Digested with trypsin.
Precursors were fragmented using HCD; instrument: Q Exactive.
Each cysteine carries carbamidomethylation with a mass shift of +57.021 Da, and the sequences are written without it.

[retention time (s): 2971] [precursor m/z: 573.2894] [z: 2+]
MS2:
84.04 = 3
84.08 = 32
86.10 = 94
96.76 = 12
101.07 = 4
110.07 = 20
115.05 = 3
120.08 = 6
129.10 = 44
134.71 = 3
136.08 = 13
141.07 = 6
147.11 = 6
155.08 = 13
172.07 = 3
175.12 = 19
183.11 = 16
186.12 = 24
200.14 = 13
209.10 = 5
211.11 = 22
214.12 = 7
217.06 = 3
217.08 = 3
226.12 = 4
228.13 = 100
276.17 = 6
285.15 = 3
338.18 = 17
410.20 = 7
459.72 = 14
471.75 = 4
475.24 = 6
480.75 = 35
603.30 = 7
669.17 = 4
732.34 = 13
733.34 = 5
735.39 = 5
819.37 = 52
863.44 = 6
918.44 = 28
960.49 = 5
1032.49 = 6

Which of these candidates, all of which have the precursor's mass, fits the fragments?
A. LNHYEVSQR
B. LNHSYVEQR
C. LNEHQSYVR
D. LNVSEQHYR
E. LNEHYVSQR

Select D (LNVSEQHYR). Count the b and y ions that match: 5 for A, 5 for B, 5 for C, 11 for D and 5 for E.

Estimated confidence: very strong
Ion assignments: 228.13 (b2), 86.10 (imm. L/I), 819.37 (y6), 918.44 (y7), 186.12 (int NV-CO), 211.11 (b2-NH3), 110.07 (imm. H), 175.12 (y1), 338.18 (y2), 459.72 (y7++), 200.14 (a2), 732.34 (y5), 136.08 (imm. Y), 603.30 (y4), 410.20 (y6++), 214.12 (int NV), 475.24 (y3), 1032.49 (y8), 101.07 (imm. Q), 84.04 (imm. E-H2O), 217.08 (int SE)